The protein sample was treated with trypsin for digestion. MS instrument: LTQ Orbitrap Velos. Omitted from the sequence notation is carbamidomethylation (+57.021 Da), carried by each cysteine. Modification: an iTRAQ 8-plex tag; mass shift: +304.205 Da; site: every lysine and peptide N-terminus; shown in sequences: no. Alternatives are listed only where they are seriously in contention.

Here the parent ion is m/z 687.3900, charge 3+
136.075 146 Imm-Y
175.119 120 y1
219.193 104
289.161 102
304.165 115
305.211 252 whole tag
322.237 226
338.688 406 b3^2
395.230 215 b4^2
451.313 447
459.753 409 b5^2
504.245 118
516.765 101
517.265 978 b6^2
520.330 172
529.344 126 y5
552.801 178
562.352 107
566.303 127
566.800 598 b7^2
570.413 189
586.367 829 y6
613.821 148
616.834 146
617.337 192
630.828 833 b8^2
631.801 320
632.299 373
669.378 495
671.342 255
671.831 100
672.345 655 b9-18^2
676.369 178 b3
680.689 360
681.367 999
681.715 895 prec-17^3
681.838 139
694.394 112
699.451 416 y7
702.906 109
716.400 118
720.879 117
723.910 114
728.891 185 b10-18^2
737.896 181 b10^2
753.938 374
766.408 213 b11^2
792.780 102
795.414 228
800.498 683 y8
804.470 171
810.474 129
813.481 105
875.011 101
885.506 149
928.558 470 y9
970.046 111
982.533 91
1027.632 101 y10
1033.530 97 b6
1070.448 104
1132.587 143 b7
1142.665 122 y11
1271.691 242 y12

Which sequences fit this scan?
YAHIEDVQTLGGLLAR
Confidence in the match: 99%

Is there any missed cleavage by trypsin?
None.

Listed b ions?
b3, b4, b5, b6, b7, b8, b10 and b11.

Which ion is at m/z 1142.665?
m/z 1142.665 is y11: the last 11 residues (DVQTLGGLLAR), charge 1+.

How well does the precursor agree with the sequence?
The expected m/z is 687.3862, making the error +5.5 ppm.